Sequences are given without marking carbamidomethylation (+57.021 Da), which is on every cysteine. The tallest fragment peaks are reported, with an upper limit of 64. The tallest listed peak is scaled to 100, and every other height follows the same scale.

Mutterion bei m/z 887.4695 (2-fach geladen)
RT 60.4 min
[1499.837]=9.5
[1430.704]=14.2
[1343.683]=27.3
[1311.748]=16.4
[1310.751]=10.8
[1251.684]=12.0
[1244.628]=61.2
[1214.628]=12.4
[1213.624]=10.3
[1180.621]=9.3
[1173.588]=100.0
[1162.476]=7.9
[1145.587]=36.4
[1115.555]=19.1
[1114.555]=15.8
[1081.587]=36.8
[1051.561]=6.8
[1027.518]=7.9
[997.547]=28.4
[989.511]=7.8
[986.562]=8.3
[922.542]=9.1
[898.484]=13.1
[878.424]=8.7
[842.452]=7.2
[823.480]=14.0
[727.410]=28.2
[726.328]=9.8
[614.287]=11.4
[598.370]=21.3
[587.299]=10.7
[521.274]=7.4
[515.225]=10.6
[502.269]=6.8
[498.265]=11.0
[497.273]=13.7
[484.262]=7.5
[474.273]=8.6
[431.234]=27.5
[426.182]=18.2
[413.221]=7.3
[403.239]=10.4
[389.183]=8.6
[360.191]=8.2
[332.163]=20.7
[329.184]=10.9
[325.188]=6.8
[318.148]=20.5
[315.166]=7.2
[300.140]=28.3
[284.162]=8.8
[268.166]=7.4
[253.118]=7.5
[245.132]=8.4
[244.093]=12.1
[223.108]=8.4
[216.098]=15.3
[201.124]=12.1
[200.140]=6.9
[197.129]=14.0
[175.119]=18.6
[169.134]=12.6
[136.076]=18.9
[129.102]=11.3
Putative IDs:
* VSMLVAPSFDEPNIVR (99%)
PTMs: none
Molecular formula: C79H128N20O24S
Monoisotopic mass: 1772.9131 Da
Precursor mass error: +6.4 ppm
Intensity explained: 41%
Backbone bonds with an ion: 8 of 15
Observed mass: 1772.924 Da
Residues whose order the peaks leave open: V1-M3, P7-S8, F9-D10, P12-V15
Peak identities: y1 175.119 | y5 598.370 | y6 727.410 | y8 989.511 | y10 1173.588 | y10++ 587.299 | y11 1244.628 | y12 1343.683 | b3 318.148 | b4 431.234 | b3-H2O 300.140 | b4-H2O 413.221 | a4 403.239 | int(VAP) 268.166 | int(PNI) 325.188 | int(SML) 332.163

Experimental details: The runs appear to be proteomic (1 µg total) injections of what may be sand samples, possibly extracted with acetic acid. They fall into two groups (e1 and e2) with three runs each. Proteins were cut into peptides with trypsin. Fragmented using HCD.